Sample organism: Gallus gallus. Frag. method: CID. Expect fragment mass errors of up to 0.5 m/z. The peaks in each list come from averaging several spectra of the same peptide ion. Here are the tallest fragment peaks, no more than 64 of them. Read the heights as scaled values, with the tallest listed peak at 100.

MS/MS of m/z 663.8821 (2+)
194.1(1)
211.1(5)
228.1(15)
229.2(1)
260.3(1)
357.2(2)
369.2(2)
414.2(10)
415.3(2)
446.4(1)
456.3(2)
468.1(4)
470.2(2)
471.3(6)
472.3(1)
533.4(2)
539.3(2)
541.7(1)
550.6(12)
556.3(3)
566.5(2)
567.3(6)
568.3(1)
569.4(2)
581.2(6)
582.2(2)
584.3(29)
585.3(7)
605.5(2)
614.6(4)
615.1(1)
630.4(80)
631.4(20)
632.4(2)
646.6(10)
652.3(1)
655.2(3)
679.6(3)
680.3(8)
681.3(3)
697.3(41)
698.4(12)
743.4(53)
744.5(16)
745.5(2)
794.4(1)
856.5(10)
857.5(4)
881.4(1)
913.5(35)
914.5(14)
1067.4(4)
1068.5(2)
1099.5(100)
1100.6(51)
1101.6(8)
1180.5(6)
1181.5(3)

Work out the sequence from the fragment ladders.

The precursor sits at m/z 663.8821 with charge 2+, so the neutral mass is 1325.750 Da.

y ladder from the C-terminus, baseline water + proton = 19.018:
y 630.4: +611.4 = residues left unassigned
y 743.4: +113.0 = L/I
y 856.5: +113.1 = L/I
y 913.5: +57.0 = G
y 1099.5: +186.0 = W
MH+ minus the last y ion: 227.3 = perhaps A + R, or K/Q + V, or L/I + N (order unknown)

With a proton (1.007) as the starting point, the b ladder from the N-terminus reads:
b2 228.1: +227.1 = perhaps A + R, or K/Q + V, or L/I + N (order unknown)
b3 414.2: +186.1 = W
b4 471.3: +57.1 = G
b5 584.3: +113.0 = L/I
b6 697.3: +113.0 = L/I
b7 794.4: +97.1 = P
b9 1067.4: +273.0 = perhaps S + W (order unknown)
b10 1180.5: +113.1 = L/I
MH+ - H2O - last b ion: 128.2 = K/Q

That gives <227.1>WGLLP<273.0>L(K/Q); these steps do not settle the rest. Any L could be I.

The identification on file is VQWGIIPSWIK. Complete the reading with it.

VQ weighs 227.127, for the gap of 227.1.
SW weighs 273.111, for the gap of 273.0.
Whole peptide: calculated 1325.750 Da, measured 1325.750.

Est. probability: 0.99
Annotated peaks:
630.4,y5
743.4,y6 +I
856.5,y7 +I
913.5,y8 +G
1099.5,y9 +W
550.6,y9 2+
614.6,y10 2+ +Q
228.1,b2 +VQ
414.2,b3 +W
471.3,b4 +G
584.3,b5 +I
697.3,b6 +I
794.4,b7 +P
1067.4,b9 +SW
1180.5,b10 +I
605.5,y10-H2O 2+
211.1,b2-NH3
567.3,b5-NH3
680.3,b6-NH3
556.3,a5
415.3,b3 M+1
472.3,b4 M+1
568.3,b5-NH3 M+1
585.3,b5 M+1
631.4,y5 M+1
681.3,b6-NH3 M+1
698.4,b6 M+1
744.5,y6 M+1
857.5,y7 M+1
914.5,y8 M+1
1068.5,b9 M+1
1100.6,y9 M+1
1181.5,b10 M+1